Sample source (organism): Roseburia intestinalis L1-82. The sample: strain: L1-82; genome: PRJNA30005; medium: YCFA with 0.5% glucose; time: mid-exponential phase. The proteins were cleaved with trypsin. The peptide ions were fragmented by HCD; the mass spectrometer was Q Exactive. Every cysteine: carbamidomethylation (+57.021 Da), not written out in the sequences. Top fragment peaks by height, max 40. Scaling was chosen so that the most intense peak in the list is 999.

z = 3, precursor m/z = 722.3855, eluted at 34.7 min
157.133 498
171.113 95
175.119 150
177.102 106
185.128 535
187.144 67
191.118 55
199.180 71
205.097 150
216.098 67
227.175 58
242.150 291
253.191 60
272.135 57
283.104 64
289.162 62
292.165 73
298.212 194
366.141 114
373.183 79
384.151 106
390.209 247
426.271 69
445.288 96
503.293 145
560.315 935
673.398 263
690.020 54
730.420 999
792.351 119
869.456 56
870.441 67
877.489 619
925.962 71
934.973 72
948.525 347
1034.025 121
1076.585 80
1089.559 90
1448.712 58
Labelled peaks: 175.119 (y1 +R) | 289.162 (y2 +N) | 390.209 (y3 +T) | 503.293 (y4 +I) | 560.315 (y5 +G) | 673.398 (y6 +L) | 730.420 (y7 +G) | 877.489 (y8 +F) | 948.525 (y9 +A) | 1076.585 (y10 +Q) | 1448.712 (y13 +ENE) | 870.441 (y15²⁺ +YK) | 185.128 (b2 +AL) | 298.212 (b3 +L) | 426.271 (b4 +Q) | 1089.559 (b9) | 272.135 (y2-NH3) | 373.183 (y3-NH3) | 925.962 (y16-NH3²⁺) | 157.133 (a2) | 171.113 (int. GL) | 177.102 (int. FG-CO) | 199.180 (int. LL-CO) | 205.097 (int. FG) | 216.098 (int. TN) | 227.175 (int. LL) | 242.150 (int. LQ) | 292.165 (int. YK)
Proposed sequence: ALLQYKENEQAFGLGITNR
Conf.: 0.99
Calculated mass: 2164.1277 Da; Backbone bonds with an ion: 14 of 18; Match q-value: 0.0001; From protein: Putative 2-C-methyl-D-erythritol 4-phosphate cytidylyltransferase (tarI, C7G9G5); Location: 227-245; Organism: Roseburia intestinalis; Precursor neutral mass: 2164.135 Da